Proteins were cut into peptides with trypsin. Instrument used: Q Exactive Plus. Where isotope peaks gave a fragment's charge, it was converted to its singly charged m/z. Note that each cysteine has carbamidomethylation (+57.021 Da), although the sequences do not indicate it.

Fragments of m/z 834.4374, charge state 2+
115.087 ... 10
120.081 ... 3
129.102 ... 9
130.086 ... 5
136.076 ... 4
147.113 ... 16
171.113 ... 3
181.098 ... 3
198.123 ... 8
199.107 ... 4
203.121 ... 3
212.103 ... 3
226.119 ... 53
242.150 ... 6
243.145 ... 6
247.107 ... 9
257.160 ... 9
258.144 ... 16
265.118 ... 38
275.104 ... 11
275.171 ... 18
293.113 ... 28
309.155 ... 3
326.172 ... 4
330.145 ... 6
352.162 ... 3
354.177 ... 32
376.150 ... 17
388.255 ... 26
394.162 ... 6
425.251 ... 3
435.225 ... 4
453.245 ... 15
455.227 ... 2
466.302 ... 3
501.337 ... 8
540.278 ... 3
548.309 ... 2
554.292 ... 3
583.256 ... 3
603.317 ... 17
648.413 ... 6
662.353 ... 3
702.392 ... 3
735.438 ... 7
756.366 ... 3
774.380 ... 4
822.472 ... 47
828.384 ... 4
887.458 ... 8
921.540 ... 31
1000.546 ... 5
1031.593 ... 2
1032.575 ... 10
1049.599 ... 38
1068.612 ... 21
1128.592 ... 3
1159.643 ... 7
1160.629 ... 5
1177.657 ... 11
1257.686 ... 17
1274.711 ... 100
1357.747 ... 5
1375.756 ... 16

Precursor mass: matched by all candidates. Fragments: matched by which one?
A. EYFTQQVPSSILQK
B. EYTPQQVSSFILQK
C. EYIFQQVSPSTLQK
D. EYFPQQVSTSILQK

Choice B, EYTPQQVSSFILQK. b and y ions matched in the spectrum: 6 for A, 14 for B, 5 for C and 6 for D.

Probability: 99%
Labelled peaks: imm. F = 120.08 | y_1-H2O = 129.10 | y_1-NH3 = 130.09 | imm. Y = 136.08 | y_1 = 147.11 | internal TP-CO = 171.11 | internal TP-H2O = 181.10 | internal PQ-CO = 198.12 | internal TP = 199.11 | internal PQ = 226.12 | internal LQ = 242.15 | y_2-H2O = 257.16 | y_2-NH3 = 258.14 | a_2 = 265.12 | b_2-H2O = 275.10 | y_2 = 275.17 | b_2 = 293.11 | internal PQQ = 354.18 | b_3-H2O = 376.15 | y_3 = 388.26 | b_3 = 394.16 | internal SSFI = 435.23 | internal PQQV = 453.25 | internal TPQQ = 455.23 | y_4 = 501.34 | internal PQQVS = 540.28 | y_5 = 648.41 | y_6 = 735.44 | y_7 = 822.47 | b_7-H2O = 828.38 | y_8 = 921.54 | y_9-H2O = 1031.59 | y_9-NH3 = 1032.58 | y_9 = 1049.60 | y_10-H2O = 1159.64 | y_10-NH3 = 1160.63 | y_10 = 1177.66 | y_11-NH3 = 1257.69 | y_11 = 1274.71 | y_12-H2O = 1357.75 | y_12 = 1375.76